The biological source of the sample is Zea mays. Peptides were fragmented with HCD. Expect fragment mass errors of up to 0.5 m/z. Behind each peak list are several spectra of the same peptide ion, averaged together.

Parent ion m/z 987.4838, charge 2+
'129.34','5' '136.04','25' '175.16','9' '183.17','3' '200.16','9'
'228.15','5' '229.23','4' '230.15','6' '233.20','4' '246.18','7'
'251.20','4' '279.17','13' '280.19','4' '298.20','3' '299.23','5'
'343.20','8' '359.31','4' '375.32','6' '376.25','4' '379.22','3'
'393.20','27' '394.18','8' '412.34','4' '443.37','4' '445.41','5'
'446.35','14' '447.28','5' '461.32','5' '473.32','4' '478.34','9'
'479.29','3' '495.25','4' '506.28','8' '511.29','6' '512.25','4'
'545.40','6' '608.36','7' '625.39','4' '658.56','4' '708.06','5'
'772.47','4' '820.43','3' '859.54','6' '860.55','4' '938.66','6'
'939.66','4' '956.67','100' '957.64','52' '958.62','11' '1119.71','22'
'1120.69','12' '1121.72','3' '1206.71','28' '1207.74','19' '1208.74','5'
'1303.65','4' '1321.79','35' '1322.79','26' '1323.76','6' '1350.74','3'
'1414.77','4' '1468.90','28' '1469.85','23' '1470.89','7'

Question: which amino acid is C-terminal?
It is arginine (R).

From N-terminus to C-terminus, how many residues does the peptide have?
It has 17 residues.

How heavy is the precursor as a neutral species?
1972.953 Da [(m/z − 1.00728) × 2].

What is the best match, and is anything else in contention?
- YDNLFDSYPSNLVSIAR, confident, 99%

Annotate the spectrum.
175.16 = y(1); 228.15 = y(2)-H2O; 246.18 = y(2); 251.20 = a(2); 279.17 = b(2); 359.31 = y(3); 375.32 = b(3)-H2O; 393.20 = b(3); 394.18 = b(3)+i; 446.35 = y(4); 447.28 = y(4)+i; 478.34 = a(4); 506.28 = b(4); 545.40 = y(5); 625.39 = a(5); 658.56 = y(6); 772.47 = y(7); 859.54 = y(8); 860.55 = y(8)+i; 938.66 = y(9)-H2O; 956.67 = y(9); 957.64 = y(9)+i; 1119.71 = y(10); 1120.69 = y(10)+i; 1206.71 = y(11); 1207.74 = y(11)+i; 1303.65 = y(12)-H2O; 1321.79 = y(12); 1322.79 = y(12)+i; 1468.90 = y(13); 1469.85 = y(13)+i

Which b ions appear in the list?
b2, b3 and b4.

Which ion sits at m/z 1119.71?
The ion observed at m/z 1119.71 is y(10). It represents the last 10 residues (YPSNLVSIAR), charge 1+.

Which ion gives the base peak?
The peak at m/z 956.67 comes from y(9), that is, the last 9 residues (PSNLVSIAR), charge 1+.